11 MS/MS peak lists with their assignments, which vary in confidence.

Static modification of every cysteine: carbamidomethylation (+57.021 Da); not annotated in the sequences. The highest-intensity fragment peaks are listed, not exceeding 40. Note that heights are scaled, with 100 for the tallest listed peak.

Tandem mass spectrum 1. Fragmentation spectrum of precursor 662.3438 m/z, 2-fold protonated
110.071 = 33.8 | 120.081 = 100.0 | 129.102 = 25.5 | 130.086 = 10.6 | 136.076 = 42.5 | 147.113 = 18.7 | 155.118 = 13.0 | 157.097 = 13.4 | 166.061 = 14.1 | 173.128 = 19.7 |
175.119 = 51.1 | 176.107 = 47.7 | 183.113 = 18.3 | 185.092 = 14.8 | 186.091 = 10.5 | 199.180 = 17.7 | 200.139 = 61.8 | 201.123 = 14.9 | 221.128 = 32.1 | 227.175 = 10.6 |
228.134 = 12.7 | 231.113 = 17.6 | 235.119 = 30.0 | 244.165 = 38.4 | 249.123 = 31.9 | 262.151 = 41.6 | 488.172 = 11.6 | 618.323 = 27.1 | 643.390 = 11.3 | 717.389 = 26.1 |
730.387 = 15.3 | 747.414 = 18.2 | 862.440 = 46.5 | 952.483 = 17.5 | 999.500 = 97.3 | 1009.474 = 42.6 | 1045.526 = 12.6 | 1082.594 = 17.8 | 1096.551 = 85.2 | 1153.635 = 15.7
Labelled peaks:
mz,ion
999.500,y(7)
1096.551,y(8)
200.139,a(2)
175.119,y(1)
862.440,y(6)
110.071,Imm-H
747.414,y(5)
730.387,y(5)-NH3
228.134,b(2)
Assignment: NLPHDW[Dioxidation]LQLR [probable, 85%]
Calculated monoisotopic mass: 1322.6731 Da

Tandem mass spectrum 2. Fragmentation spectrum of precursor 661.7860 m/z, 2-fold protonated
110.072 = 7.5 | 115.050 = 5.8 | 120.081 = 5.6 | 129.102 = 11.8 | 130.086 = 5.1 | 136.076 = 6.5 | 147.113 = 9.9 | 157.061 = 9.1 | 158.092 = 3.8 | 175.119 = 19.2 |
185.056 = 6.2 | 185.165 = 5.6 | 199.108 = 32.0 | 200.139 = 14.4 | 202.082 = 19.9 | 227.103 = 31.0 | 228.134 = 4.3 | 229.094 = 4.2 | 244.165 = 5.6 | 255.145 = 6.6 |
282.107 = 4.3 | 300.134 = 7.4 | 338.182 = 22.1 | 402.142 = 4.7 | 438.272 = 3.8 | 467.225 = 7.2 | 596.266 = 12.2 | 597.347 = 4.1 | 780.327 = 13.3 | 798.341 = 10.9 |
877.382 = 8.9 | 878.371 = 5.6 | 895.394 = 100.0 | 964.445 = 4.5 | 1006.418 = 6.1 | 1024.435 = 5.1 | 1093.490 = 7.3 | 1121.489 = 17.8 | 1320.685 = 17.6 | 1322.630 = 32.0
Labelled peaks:
mz,ion
895.394,y(6)
199.108,int(PE-CO)
227.103,int(PE)
338.182,y(2)
202.082,b(2)
175.119,y(1)
1121.489,y(8)
780.327,y(5)-H2O
596.266,y(4)
798.341,y(5)
877.382,y(6)-H2O
300.134,int(PW[Oxidation])
467.225,y(3)
136.076,Imm-Y
185.056,b(2)-NH3
1006.418,y(7)-H2O
878.371,y(6)-NH3
1024.435,y(7)
282.107,b(3)-NH3
158.092,y(1)-NH3
Assignment: SNPEPW[Oxidation]EEYR [favoured, 75%]

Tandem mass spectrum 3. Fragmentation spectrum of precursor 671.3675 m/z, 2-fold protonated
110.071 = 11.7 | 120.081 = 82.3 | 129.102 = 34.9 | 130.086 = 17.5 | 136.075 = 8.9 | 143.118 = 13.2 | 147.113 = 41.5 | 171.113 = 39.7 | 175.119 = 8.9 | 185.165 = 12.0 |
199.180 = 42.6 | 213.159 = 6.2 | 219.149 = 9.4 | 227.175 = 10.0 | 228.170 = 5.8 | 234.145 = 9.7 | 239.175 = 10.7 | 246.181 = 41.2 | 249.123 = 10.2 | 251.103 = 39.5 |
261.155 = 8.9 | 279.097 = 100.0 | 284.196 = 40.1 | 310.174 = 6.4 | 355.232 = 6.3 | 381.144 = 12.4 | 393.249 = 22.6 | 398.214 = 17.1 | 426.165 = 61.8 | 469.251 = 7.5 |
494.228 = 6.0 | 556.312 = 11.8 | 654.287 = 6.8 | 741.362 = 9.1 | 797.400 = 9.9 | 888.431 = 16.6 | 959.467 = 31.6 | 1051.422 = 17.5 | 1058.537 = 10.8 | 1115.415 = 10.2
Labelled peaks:
mz,ion
120.081,Imm-F
147.113,y(1)
284.196,b(3)
171.113,b(2)
129.102,y(1)-H2O
959.467,y(9)
130.086,y(1)-NH3
398.214,y(3)
888.431,y(8)
143.118,a(2)
110.071,Imm-H
1058.537,y(10)
741.362,y(7)
261.155,y(2)
469.251,y(4)
355.232,int(ALVA)
Assignment: VALVAFNSAAHNK [secure, 99%]
Calculated monoisotopic mass: 1340.7201 Da

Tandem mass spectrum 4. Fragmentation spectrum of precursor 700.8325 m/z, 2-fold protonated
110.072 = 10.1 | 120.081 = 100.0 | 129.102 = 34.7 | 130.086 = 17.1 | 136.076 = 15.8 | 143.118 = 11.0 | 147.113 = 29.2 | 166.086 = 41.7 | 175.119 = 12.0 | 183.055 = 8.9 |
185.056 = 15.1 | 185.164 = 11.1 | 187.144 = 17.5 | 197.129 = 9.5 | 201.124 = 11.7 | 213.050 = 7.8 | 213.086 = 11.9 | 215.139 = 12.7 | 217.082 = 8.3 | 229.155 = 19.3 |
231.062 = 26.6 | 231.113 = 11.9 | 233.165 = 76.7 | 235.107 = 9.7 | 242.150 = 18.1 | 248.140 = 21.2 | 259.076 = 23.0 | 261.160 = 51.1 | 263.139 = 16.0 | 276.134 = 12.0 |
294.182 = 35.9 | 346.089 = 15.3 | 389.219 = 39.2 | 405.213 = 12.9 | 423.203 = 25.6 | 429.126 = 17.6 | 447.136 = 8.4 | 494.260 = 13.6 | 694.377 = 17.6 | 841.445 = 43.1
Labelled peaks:
mz,ion
120.081,Imm-F
841.445,y(7)
294.182,y(2)
129.102,y(1)-H2O
147.113,y(1)
231.062,b(2)
694.377,y(6)
429.126,b(4)-H2O
130.086,y(1)-NH3
346.089,b(3)
494.260,y(4)
405.213,y(3)-H2O
447.136,b(4)
213.050,b(2)-H2O
Assignment: DN[Deamidated]DTIFSLAEFK [secure, 98%]
Calculated monoisotopic mass: 1399.6507 Da

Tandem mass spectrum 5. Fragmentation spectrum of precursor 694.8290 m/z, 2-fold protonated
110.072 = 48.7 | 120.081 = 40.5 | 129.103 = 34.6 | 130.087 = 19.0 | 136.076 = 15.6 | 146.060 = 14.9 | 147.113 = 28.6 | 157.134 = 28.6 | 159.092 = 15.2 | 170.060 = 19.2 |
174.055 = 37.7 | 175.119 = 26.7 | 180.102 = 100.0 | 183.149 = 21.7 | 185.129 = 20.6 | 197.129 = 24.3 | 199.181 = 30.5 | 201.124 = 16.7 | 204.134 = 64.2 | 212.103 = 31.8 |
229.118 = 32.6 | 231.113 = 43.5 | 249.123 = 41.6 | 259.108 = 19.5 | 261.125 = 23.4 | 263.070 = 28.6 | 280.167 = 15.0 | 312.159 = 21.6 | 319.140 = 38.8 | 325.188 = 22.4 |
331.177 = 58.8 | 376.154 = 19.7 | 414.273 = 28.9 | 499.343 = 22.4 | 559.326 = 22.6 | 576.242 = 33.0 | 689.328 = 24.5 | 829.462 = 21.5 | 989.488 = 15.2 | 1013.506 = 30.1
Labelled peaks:
mz,ion
110.072,Imm-H
319.140,y(2)
576.242,y(5)
1013.506,y(9)
689.328,y(6)
197.129,b(2)-CH4SO
261.125,b(2)
376.154,b(3)
136.076,Imm-Y
Assignment: IM[Oxidation]DPNIIGAEHY [favoured, 80%]

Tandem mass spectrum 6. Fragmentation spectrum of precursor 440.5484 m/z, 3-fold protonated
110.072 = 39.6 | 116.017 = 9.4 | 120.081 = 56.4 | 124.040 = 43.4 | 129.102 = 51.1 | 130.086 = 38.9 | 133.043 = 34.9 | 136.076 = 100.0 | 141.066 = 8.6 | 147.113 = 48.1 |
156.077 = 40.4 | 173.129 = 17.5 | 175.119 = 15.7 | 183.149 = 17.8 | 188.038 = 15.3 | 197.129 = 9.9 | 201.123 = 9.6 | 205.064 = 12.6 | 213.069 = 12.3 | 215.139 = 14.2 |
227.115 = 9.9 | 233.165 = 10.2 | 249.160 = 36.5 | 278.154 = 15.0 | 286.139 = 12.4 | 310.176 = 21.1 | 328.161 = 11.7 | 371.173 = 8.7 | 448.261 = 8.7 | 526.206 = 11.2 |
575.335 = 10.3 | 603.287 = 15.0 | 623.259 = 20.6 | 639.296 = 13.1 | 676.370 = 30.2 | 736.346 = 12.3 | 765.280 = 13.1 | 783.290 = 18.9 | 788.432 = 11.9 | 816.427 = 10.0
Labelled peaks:
mz,ion
136.076,Imm-Y
129.102,y(1)-H2O
147.113,y(1)
110.072,Imm-H
130.086,y(1)-NH3
133.043,a(1)
310.176,y(2)
623.259,int(PLCHD)
783.290,b(6)
765.280,b(6)-H2O
736.346,int(PLCHDI)
788.432,y(6)
526.206,int(LCHD)
371.173,b(3)
Assignment: CPLCHDILYK as its M+1 isotope [secure, 99%]
Calculated monoisotopic mass: 1317.6210 Da

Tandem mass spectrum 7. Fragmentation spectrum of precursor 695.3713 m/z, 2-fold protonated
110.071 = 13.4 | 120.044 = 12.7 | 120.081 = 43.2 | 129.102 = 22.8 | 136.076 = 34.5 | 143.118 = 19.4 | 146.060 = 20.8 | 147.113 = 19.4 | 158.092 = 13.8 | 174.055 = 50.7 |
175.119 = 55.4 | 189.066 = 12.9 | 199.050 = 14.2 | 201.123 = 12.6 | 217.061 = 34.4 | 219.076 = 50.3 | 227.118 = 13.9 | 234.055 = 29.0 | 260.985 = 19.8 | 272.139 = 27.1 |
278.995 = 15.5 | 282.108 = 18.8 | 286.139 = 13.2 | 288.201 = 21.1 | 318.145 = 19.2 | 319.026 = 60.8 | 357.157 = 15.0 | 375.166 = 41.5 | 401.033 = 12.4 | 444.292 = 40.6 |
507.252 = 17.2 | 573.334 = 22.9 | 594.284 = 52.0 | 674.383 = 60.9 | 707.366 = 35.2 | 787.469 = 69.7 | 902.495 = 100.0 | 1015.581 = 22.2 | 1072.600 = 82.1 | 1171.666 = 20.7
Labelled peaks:
mz,ion
902.495,y(8)
1072.600,y(10)
787.469,y(7)
674.383,y(6)
175.119,y(1)
375.166,b(3)
444.292,y(4)
573.334,y(5)
1015.581,y(9)
288.201,y(2)
1171.666,y(11)
318.145,b(2)
357.157,b(3)-H2O
158.092,y(1)-NH3
286.139,int(GLD)
Assignment: W[Dioxidation]VGLDLTEGVLR [probable, 90%]
Calculated monoisotopic mass: 1388.7300 Da

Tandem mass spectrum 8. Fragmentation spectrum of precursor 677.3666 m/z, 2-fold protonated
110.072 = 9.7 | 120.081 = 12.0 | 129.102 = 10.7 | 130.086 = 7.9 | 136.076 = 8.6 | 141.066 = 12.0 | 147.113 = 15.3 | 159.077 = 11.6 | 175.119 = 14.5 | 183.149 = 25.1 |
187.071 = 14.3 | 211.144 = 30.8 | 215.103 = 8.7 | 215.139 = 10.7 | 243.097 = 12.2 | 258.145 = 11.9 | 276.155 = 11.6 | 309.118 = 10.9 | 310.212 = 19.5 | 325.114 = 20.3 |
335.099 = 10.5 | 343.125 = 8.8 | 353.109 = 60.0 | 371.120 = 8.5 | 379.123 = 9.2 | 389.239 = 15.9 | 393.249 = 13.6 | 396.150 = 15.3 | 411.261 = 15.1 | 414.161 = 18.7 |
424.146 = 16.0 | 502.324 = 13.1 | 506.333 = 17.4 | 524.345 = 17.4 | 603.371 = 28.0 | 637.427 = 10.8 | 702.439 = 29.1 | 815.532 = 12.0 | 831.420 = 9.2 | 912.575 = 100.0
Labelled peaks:
mz,ion
912.575,y(8)
211.144,int(PL)
702.439,y(6)
603.371,y(5)
183.149,int(PL-CO)
310.212,int(PLV)
524.345,int(PLVTL)
424.146,b(5)-H2O
389.239,y(3)
147.113,y(1)
411.261,int(TPLV)
187.071,b(2)
502.324,y(4)
258.145,y(2)-H2O
276.155,y(2)
159.077,a(2)
637.427,int(PLVTLL)
129.102,y(1)-H2O
215.139,int(TL)
371.120,int(DD[Dehydrated]GT)
130.086,y(1)-NH3
Assignment: ADD[Dehydrated]GTPLVTLLEK [favoured, 75%]; or ADDGT[Dehydrated]PLVTLLEK [outside chance, 10%]
Species: Spodoptera frugiperda

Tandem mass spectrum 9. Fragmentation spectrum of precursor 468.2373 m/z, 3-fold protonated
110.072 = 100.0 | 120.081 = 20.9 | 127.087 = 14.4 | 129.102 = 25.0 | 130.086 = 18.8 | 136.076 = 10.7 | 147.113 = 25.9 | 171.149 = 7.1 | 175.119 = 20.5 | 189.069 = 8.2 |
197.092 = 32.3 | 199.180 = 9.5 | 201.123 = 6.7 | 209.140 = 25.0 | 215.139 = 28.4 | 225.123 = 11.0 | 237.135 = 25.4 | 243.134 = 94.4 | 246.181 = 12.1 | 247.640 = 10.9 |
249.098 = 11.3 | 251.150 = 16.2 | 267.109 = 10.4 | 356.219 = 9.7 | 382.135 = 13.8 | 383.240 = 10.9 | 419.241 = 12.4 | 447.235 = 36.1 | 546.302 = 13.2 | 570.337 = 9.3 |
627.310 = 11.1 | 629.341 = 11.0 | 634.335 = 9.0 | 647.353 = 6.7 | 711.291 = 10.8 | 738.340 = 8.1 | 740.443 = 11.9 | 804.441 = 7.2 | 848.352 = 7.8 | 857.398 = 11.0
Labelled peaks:
mz,ion
110.072,Imm-H
447.235,b(4)
197.092,b(2)
147.113,y(1)
237.135,int(HV)
209.140,int(HV-CO)
129.102,y(1)-H2O
130.086,y(1)-NH3
251.150,int(LH)
382.135,int(DEH)
546.302,b(5)
419.241,a(4)
246.181,y(2)
249.098,int(EH-H2O)
627.310,y(5)
857.398,y(7)
629.341,b(6)-H2O
247.640,y(4)-H2O²⁺
383.240,y(3)
267.109,int(EH)
738.340,y(6)-H2O
201.123,int(VT)
647.353,b(6)
Assignment: VN[Ammonia-loss]LHVTEDEHVK [favoured, 70%]

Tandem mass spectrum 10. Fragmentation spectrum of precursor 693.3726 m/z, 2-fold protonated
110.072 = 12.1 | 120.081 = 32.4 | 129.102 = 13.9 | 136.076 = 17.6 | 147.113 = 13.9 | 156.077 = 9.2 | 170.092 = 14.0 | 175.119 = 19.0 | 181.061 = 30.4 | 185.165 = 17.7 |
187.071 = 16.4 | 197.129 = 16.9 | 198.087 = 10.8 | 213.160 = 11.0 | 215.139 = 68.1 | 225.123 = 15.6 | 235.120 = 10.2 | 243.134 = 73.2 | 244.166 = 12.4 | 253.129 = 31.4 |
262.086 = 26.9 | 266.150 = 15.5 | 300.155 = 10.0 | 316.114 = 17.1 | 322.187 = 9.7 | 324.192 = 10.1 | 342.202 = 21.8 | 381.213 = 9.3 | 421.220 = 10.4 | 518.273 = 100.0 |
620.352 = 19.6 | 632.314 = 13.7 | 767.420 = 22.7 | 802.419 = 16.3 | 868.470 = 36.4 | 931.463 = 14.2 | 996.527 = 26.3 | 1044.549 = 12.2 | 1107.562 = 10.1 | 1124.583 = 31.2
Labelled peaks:
mz,ion
518.273,y(5)
243.134,b(2)
215.139,a(2)
868.470,b(8)
253.129,y(2)
342.202,b(3)
185.165,int(LV-CO)
187.071,int(EG)
802.419,y(8)
225.123,b(2)-H2O
266.150,int(PPA)
931.463,y(9)
632.314,y(6)
1044.549,y(10)
110.072,Imm-H
213.160,int(LV)
421.220,y(4)
235.120,y(2)-H2O
324.192,b(3)-H2O
300.155,int(IEG)
156.077,y(1)
Assignment: ELVIEGINPPAPH [secure, 99%]
Calculated monoisotopic mass: 1384.7351 Da

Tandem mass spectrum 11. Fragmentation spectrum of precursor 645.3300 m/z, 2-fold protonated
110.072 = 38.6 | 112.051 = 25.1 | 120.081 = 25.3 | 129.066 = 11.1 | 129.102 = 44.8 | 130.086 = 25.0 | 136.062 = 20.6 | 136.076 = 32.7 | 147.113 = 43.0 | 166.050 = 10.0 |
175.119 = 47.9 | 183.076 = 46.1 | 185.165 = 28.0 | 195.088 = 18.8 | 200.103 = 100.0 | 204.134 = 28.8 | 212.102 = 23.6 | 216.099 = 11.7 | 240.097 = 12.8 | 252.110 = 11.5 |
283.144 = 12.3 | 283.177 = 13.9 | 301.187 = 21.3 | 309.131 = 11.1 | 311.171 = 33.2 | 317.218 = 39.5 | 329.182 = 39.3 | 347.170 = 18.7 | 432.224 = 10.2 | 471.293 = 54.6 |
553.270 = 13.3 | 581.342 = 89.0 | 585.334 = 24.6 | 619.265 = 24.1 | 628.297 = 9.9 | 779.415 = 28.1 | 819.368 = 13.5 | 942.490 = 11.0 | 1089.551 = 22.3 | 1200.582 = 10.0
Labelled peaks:
mz,ion
200.103,b(2)
471.293,y(4)
183.076,b(2)-NH3
129.102,y(1)-H2O
147.113,y(1)
110.072,Imm-H
136.076,Imm-Y
779.415,y(7)
120.081,Imm-F
130.086,y(1)-NH3
585.334,y(5)
212.102,int(NP)
1089.551,y(9)
195.088,int(GH)
347.170,b(3)
252.110,int(HN)
309.131,int(GHN)
942.490,y(8)
1200.582,y(10)-NH3
Assignment: AQFYGHNPNLK as its M+1 isotope [secure, 99%]
Calculated monoisotopic mass: 1287.6360 Da

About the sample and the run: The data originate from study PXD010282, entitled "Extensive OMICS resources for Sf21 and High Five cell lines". Species in the dataset: Spodoptera frugiperda and Trichoplusia ni. Cleavage enzyme: trypsin. Peaks come from MaxQuant's processed lists, in which most multiply charged fragments are given as 1+.